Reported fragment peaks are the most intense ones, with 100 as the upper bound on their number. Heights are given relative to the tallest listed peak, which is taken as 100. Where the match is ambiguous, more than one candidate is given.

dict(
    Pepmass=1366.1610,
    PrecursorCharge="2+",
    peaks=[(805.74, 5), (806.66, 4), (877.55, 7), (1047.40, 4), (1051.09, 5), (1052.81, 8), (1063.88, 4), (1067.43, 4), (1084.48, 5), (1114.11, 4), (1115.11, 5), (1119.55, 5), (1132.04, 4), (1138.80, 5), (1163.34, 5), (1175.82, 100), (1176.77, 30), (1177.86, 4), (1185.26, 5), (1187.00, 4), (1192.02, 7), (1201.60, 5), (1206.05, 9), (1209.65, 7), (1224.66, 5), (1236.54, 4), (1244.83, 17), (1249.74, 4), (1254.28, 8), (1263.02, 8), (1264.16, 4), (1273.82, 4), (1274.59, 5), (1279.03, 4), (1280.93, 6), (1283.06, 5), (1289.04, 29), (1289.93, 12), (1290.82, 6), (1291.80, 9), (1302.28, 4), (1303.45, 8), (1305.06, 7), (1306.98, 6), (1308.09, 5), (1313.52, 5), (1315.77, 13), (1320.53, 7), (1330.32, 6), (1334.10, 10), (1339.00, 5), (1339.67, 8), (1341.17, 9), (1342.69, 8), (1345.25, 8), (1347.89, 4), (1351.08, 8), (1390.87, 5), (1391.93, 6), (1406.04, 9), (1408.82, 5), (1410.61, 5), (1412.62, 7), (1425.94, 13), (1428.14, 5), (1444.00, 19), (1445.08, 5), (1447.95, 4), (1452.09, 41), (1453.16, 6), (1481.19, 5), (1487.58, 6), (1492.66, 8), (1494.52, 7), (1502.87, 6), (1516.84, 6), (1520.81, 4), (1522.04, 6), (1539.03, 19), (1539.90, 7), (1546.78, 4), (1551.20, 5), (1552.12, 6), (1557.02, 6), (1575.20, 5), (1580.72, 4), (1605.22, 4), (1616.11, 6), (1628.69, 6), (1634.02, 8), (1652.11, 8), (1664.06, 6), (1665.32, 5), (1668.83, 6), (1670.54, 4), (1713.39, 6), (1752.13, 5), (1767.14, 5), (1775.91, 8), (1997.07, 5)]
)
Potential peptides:
* SVYTEGSNLETVYLPGSEPWFDIK, probability 90%
PTMs: none; Formula: C126H183N27O41; Monoisotopic mass: 2730.3065 Da; Error: +0.4 ppm; Neutral mass: 2730.307 Da
Labelled peaks: 1175.82 (y10), 1452.09 (y12), 1176.77 (y10 isotope), 1289.04 (y11), 1539.03 (b14-H2O), 1444.00 (b13), 1425.94 (b13-H2O), 1289.93 (y11 isotope), 1634.02 (y14-H2O), 1263.02 (b12-H2O), 1052.81 (a10), 1652.11 (y14), 1557.02 (b14), 1280.93 (b12), 1453.16 (y12 isotope), 1552.12 (y13 isotope), 1551.20 (y13), 805.74 (y6), 1445.08 (b13 isotope), 1063.88 (b10-NH3), 1264.16 (b12-H2O isotope)

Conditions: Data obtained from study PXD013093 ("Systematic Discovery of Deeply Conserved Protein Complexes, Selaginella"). Source organism: Selaginella moellendorffii. Proteolysis was carried out with trypsin. Which instrument? Orbitrap Fusion Lumos. Low-resolution MS/MS; allow 0.5 m/z on fragment masses.